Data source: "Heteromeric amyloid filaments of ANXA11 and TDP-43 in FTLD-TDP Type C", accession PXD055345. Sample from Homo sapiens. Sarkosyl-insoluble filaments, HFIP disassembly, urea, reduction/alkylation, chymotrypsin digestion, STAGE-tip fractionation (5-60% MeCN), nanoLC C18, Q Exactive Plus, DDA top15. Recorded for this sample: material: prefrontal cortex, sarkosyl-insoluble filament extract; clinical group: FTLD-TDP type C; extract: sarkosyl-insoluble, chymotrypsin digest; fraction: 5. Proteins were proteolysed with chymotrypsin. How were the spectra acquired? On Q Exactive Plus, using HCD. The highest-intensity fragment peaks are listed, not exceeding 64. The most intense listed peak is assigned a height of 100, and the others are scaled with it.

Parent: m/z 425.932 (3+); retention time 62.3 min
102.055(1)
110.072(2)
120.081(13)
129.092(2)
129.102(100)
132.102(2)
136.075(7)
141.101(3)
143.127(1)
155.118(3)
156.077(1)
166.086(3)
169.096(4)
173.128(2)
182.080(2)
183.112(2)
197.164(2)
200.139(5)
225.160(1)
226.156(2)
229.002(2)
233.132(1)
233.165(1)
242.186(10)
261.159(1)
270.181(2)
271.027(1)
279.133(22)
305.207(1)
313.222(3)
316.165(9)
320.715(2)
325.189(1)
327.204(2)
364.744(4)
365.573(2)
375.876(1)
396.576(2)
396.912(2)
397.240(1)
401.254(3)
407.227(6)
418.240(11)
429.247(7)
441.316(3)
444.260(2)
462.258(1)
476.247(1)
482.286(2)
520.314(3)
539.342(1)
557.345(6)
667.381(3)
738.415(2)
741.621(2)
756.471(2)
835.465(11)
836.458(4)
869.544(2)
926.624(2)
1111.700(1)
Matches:
  AKLKPAFIKPY	almost certain
Formula: C64H102N14O13; Calculated mass: 1274.7751 Da
Interpreted peaks: 182.080 y1 +Y, 279.133 y2 +P, 407.227 y3 +K, 520.314 y4 +I, 667.381 y5 +F, 738.415 y6 +A, 835.465 y7 +P, 418.240 y7++, 482.286 y8++ +K, 200.139 b2 +AK, 313.222 b3 +L, 441.316 b4 +K, 305.207 b6++ +PA, 756.471 b7 +F, 869.544 b8 +I, 183.112 b2-NH3, 539.342 b10-NH3++, 316.165 internal-PAF, 429.247 internal-PAFI, 444.260 internal-KPAF, 557.345 internal-PAFIK, 120.081 Imm-F, 136.075 Imm-Y